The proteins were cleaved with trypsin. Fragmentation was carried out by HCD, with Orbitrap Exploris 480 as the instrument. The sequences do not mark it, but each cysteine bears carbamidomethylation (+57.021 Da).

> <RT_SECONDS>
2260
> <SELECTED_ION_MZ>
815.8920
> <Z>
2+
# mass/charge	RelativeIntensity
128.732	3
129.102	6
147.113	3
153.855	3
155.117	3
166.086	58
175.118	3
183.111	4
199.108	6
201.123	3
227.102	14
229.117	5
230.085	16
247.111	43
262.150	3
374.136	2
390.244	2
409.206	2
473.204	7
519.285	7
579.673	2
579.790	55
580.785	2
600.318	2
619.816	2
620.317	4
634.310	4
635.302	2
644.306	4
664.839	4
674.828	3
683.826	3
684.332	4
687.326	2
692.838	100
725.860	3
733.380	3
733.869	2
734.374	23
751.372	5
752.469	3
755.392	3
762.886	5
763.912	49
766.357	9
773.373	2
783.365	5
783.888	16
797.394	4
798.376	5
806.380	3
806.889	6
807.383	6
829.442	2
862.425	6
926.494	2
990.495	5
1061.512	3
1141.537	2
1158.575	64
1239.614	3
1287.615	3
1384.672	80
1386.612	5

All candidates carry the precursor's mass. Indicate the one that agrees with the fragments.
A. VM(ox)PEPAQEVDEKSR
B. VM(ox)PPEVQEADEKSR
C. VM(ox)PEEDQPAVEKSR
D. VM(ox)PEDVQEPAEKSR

The answer is A, VM(ox)PEPAQEVDEKSR.

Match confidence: firm, 99%
Peak identities: {"175.118": "y1", "183.111": "b2-CH4SO", "199.108": "int(PE-CO)", "201.123": "int(EV-CO)", "227.102": "int(PE)", "229.117": "int(EV)", "247.111": "b2", "262.150": "y2", "374.136": "int(M(ox)PE)", "390.244": "y3", "409.206": "b4-CH4SO", "473.204": "b4", "519.285": "y4", "579.790": "y10++", "634.310": "y5", "635.302": "y11-H2O++", "644.306": "y11++", "683.826": "y12-H2O++", "684.332": "y12-NH3++", "692.838": "y12++", "733.380": "y6", "766.357": "y13++", "783.888": "precursor-CH4SO++", "806.889": "precursor-H2O++", "807.383": "precursor-NH3++", "862.425": "y7", "990.495": "y8", "1061.512": "y9", "1141.537": "y10-NH3", "1158.575": "y10", "1287.615": "y11", "1384.672": "y12"}